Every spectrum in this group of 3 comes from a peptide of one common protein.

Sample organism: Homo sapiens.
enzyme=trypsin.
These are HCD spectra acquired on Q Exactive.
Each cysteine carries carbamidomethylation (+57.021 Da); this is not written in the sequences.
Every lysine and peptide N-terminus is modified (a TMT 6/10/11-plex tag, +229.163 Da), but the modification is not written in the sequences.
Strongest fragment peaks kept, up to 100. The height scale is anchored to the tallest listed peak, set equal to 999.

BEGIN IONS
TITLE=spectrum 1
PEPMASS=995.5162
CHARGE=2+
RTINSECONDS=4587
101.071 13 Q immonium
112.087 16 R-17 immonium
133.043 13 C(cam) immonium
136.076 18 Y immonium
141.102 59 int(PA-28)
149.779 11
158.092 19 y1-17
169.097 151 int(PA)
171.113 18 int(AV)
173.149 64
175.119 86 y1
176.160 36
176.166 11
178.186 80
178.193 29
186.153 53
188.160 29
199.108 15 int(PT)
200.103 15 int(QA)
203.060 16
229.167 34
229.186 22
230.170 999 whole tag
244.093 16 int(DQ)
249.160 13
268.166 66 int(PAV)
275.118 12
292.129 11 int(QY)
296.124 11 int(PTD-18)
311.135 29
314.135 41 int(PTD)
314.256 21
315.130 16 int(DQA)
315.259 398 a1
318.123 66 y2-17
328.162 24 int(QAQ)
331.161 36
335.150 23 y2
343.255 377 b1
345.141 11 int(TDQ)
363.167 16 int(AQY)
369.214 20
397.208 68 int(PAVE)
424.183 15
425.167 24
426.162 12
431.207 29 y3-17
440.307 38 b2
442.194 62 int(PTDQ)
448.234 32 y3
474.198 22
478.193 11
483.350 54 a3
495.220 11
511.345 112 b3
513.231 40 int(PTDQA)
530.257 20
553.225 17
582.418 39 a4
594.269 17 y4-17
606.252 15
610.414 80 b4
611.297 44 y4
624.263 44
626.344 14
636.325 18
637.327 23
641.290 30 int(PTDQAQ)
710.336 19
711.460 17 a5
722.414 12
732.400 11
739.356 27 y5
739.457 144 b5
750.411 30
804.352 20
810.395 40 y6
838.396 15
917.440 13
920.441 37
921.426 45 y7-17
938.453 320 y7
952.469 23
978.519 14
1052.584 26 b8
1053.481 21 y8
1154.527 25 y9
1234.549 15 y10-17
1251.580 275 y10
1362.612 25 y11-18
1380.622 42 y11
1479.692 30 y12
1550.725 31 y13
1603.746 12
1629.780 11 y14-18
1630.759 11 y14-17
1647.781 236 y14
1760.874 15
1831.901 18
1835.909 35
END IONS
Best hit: LPAVEPTDQAQYLCR
Chance of being right: 0.99

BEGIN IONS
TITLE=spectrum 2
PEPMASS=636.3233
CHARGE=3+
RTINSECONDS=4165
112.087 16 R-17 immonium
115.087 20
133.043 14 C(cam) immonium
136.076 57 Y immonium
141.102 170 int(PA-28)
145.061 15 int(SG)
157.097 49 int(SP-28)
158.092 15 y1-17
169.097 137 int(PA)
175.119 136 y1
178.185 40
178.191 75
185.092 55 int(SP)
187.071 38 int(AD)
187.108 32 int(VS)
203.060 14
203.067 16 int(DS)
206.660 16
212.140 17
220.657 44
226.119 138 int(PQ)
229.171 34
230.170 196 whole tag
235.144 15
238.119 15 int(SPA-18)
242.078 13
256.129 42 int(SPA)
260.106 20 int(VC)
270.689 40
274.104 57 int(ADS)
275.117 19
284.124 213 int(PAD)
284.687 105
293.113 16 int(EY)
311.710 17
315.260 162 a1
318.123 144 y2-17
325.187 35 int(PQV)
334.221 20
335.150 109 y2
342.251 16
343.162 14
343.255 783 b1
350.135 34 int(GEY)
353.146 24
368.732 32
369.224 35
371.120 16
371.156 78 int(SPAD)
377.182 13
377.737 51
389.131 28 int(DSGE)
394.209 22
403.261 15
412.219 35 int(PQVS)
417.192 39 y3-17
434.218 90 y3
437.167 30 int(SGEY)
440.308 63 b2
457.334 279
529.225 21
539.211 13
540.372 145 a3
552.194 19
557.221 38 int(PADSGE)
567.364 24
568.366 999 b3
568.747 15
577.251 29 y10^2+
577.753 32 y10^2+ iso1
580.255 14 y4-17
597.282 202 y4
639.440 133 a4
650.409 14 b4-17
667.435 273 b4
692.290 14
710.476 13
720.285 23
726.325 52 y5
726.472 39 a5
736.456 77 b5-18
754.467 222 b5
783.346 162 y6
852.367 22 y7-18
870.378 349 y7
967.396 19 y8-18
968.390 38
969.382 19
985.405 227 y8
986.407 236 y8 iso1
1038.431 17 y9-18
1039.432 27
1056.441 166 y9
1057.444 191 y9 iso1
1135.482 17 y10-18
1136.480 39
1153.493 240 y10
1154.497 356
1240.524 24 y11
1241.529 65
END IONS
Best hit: LPQVSPADSGEYVCR
Chance of being right: 0.99

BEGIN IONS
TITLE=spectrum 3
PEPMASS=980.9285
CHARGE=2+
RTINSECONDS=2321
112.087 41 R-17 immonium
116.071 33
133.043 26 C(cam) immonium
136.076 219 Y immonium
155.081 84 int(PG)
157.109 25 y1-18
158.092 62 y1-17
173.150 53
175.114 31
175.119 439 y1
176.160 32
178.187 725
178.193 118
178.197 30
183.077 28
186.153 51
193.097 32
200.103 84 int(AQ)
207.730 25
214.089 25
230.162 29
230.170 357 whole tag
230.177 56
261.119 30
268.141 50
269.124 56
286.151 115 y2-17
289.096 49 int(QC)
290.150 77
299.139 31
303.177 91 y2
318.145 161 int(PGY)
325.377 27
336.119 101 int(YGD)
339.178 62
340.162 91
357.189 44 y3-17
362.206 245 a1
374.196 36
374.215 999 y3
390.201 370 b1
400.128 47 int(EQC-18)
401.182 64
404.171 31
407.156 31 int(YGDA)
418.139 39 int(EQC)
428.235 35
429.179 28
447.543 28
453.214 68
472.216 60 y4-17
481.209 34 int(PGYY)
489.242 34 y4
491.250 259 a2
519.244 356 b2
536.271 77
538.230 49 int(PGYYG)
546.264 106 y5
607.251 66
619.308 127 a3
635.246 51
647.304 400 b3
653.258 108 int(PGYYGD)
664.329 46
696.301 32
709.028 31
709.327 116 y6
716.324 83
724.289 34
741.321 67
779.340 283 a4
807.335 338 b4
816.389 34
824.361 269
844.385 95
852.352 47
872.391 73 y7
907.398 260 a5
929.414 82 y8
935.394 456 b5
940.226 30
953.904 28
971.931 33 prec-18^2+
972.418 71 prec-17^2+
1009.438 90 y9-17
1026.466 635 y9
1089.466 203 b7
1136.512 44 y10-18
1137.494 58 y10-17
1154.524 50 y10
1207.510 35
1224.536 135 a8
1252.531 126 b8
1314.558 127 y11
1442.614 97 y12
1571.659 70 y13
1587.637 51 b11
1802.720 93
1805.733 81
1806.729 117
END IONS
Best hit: CEQCQPGYYGDAQR
Chance of being right: 0.99

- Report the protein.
  Basement membrane-specific heparan sulfate proteoglycan core protein (HSPG2, P98160).